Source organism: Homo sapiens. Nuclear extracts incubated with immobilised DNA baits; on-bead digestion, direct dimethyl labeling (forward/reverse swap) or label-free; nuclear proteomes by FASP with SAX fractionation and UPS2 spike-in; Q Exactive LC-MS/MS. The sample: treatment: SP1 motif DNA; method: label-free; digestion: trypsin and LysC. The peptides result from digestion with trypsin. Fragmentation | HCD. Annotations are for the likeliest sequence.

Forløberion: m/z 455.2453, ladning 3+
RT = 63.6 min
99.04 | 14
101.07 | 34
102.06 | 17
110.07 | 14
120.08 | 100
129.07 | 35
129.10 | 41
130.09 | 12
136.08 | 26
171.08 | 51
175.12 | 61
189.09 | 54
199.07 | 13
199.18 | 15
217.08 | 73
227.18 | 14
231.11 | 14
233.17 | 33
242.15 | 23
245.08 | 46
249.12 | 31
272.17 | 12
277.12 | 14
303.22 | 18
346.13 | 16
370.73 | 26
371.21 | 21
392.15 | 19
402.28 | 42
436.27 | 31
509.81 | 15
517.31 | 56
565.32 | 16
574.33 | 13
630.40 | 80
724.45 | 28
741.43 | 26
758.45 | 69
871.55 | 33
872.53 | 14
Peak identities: imm(Q) = 101.07, imm(E) = 102.06, imm(F) = 120.08, y1 = 175.12, a2 = 189.09, b2-H2O = 199.07, b2 = 217.08, int. LQ = 242.15, int. DE = 245.08, int. EF-CO = 249.12, int. EF = 277.12, y2 = 303.22, b3 = 346.13, y6-H2O(2+) = 370.73, int. DEF = 392.15, y3 = 402.28, y7(2+) = 436.27, y8(2+) = 509.81, y4 = 517.31, y9-H2O(2+) = 565.32, y9(2+) = 574.33, y5 = 630.40, y6-NH3 = 741.43, y6 = 758.45, y7 = 871.55
Interpretation: TDEFLQLDVKR, 0.99
Formula: C60H98N16O20
Error: -0.2 ppm
Explained intensity: 73%
Taxon: Homo sapiens
Neutral mass: 1362.714 Da
Residues the ladder does not order: T1-D2